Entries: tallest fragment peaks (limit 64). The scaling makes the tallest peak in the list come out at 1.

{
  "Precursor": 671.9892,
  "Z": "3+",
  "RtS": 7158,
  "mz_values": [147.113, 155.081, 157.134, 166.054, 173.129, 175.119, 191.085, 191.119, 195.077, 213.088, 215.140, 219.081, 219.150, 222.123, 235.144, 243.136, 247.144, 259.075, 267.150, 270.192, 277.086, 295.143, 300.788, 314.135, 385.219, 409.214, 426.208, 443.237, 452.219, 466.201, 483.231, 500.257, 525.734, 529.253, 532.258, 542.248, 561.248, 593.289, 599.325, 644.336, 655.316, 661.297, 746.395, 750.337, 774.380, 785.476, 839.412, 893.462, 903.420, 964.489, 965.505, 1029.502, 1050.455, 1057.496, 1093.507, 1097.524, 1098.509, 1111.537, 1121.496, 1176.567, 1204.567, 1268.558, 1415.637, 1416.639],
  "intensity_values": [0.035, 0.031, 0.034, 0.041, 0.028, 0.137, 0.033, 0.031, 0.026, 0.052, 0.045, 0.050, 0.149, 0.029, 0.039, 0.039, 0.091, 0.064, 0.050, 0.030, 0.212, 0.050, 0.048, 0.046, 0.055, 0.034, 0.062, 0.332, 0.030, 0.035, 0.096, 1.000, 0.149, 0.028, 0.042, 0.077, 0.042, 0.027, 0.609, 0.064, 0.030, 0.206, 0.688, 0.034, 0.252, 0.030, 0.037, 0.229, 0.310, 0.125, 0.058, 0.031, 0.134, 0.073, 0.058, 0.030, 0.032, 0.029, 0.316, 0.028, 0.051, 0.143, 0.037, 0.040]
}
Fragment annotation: y1 +R 175.119 | y4 +PGN 443.237 | y4++ 222.123 | y5 +G 500.257 | y6 +V 599.325 | y7 +F 746.395 | y8 +F 893.462 | y9 +A 964.489 | y10 +M(+15.99) 1111.537 | b2 +RL 270.192 | b3 +D 385.219 | b4 +M(+15.99) 532.258 | b5 +E 661.297 | b6 +L 774.380 | b7 +E 903.420 | b7++ 452.219 | b8 +M(+15.99) 1050.455 | b8++ 525.734 | b9 +A 1121.496 | b9++ 561.248 | b10 +F 1268.558 | b11 +F 1415.637 | y4-NH3 426.208 | y5-NH3 483.231 | b9-CH4SO 1057.496 | b10-CH4SO 1204.567 | a9 1093.507 | internal GP 155.081 | internal M(+15.99)A-CO 191.085 | internal EL-CO 215.140 | internal M(+15.99)A 219.081 | internal FV-CO 219.150 | internal EL 243.136 | internal FV 247.144 | internal M(+15.99)E-H2O 259.075 | internal FF-CO 267.150 | internal M(+15.99)E 277.086 | internal FF 295.143 | b11 M+1 1416.639
First choice: RLDM(+15.99)ELEM(+15.99)AFFVGPGNR - very strong
Mods: oxidation on M4 and oxidation on M8 | Monoisotopic mass: 2012.9448 Da | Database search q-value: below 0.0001 | From protein: Fumarylacetoacetase (Fah, P25093) | Neutral mass: 2012.946 Da | Residues the ladder does not order: R1-L2, P14-N16

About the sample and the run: Sample source (organism): Rattus norvegicus. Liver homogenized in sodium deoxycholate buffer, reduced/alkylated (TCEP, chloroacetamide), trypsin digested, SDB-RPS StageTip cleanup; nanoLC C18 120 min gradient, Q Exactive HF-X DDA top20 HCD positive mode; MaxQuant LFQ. Sample conditions: strain: Sprague-Dawley; material: liver; treatment: disulfiram; dose: 100 mg/kg body weight; medium: standard diet; time: 12 weeks. Proteins were digested with trypsin. Fragmentation: HCD.